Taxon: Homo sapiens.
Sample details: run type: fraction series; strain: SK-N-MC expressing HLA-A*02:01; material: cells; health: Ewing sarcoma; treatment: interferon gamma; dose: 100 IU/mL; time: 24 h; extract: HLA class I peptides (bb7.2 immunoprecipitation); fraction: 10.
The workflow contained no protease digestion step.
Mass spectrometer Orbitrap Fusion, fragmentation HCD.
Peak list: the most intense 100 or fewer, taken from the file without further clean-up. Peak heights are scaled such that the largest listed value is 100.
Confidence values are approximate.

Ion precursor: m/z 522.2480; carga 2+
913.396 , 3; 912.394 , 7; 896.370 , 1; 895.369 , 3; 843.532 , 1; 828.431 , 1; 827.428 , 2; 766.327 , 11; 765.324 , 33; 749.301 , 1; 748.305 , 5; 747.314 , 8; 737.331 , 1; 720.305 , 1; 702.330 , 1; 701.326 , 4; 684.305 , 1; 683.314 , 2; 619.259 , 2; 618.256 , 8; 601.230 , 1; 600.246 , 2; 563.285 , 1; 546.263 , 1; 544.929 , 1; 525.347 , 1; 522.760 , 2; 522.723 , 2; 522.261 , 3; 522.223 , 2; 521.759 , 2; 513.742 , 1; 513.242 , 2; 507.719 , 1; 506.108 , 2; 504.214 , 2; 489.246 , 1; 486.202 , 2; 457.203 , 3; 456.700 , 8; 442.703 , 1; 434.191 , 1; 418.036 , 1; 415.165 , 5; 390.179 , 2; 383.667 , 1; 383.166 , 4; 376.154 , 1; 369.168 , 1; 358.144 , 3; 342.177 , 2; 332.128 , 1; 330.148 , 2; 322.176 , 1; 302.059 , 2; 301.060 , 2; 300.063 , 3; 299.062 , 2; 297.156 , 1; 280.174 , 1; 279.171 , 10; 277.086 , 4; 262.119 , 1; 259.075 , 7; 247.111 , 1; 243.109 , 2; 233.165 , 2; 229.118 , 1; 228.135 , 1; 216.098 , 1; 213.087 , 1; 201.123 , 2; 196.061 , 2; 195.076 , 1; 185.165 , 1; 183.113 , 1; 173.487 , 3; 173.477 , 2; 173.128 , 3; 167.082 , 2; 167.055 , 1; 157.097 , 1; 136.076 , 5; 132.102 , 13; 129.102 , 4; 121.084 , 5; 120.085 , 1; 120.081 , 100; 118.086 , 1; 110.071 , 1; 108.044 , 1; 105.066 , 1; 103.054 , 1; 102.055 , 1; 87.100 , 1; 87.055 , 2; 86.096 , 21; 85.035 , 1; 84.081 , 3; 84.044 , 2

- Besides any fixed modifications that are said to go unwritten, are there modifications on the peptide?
  Yes. To report: oxidation on M2.

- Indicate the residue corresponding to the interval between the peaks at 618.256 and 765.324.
  The difference is 147.068, which corresponds to phenylalanine (F), residue mass 147.068.

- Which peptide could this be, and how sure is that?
  EM(+15.99)VGANFFL
Confidence: very strong, 99%
Runners-up: nothing close

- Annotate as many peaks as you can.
  imm. E-H2O 84.044
imm. L/I 86.096
imm. N 87.055
imm. L/I isotope 87.100
a1+ 102.055
imm. F 120.081
imm. F isotope 121.084
int. VG-CO 129.102
y1+ 132.102
int. VG 157.097
b2-CH4SO+ 213.087
int. VGA 228.135
int. GAN 243.109
int. M(+15.99)V 247.111
b2-H2O+ 259.075
int. NF 262.119
b2+ 277.086
y2+ 279.171
y2+ isotope 280.174
int. VGAN 342.177
b3-H2O+ 358.144
b3+ 376.154
int. GANF 390.179
b4-H2O+ 415.165
b5-H2O+ 486.202
b5+ 504.214
prec-H2O++ 513.242
prec-H2O++ isotope 513.742
b6-H2O+ 600.246
b6-NH3+ 601.230
b6+ 618.256
b6+ isotope 619.259
b7-CH4SO+ 701.326
b7-CH4SO+ isotope 702.330
a7+ 737.331
b7-H2O+ 747.314
b7-NH3+ 748.305
b7+ 765.324
b7+ isotope 766.327
b8-NH3+ 895.369
b8-NH3+ isotope 896.370
b8+ 912.394
b8+ isotope 913.396